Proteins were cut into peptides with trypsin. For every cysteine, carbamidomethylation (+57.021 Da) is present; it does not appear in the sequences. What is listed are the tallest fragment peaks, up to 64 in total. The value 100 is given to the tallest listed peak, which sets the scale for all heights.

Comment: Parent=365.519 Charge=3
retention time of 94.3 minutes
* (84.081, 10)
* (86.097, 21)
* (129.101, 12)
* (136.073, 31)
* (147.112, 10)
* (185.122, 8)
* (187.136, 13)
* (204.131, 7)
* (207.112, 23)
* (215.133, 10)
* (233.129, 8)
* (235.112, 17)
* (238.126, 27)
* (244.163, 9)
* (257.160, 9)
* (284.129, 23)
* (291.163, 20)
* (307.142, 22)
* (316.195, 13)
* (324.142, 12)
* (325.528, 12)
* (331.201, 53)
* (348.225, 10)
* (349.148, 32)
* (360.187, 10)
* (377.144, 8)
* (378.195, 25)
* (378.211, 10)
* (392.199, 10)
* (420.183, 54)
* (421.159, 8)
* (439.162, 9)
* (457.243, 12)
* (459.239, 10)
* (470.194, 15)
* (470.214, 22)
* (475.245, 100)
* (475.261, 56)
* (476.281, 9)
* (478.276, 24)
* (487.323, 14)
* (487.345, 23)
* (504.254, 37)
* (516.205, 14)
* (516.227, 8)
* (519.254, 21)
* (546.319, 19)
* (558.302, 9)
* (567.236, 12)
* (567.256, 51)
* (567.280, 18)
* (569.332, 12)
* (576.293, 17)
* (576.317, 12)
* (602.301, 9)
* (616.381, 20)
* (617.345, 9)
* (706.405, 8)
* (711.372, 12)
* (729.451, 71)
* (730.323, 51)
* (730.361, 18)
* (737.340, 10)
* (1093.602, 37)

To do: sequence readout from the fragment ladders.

At charge 3+, a precursor m/z of 365.519 gives a neutral mass of 1093.535 Da.

The y-ion series, read from the C-terminus, with a start of 19.018 (water plus a proton):
y1 147.112: +128.094 = K
y2 204.131: +57.019 = G
y3 291.163: +87.032 = S
y4 378.195: +87.032 = S
y5 475.245: +97.050 = P
y6 576.293: +101.048 = T
From: last y ion; to: whole peptide (MH+); difference: 518.25 = a gap (residues unknown)

Start at 1.007 (a proton) and follow the b series from the N-terminus:
b(n) 349.148: +348.141 = a gap (residues unknown)
b(n) 420.183: +71.035 = A
b(n) 519.254: +99.071 = V

So far the sequence reads (348.141 Da)AVTPSSGK, with masses in place of the unread parts.

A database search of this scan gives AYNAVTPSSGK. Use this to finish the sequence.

AYN weighs 348.143, for the gap of 348.141.
Total: 1093.540 Da calculated, 1093.535 Da from the precursor.

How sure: 99%
Peak annotations:
84.08	K-NH3 immonium
129.10	y1-H2O
136.07	Y immonium
147.11	y1
204.13	y2
207.11	a2
238.13	y5++
291.16	y3
349.15	b3
360.19	y4-H2O
378.20	y4
420.18	b4
457.24	y5-H2O
475.25	y5
519.25	b5
576.29	y6
602.30	b6-H2O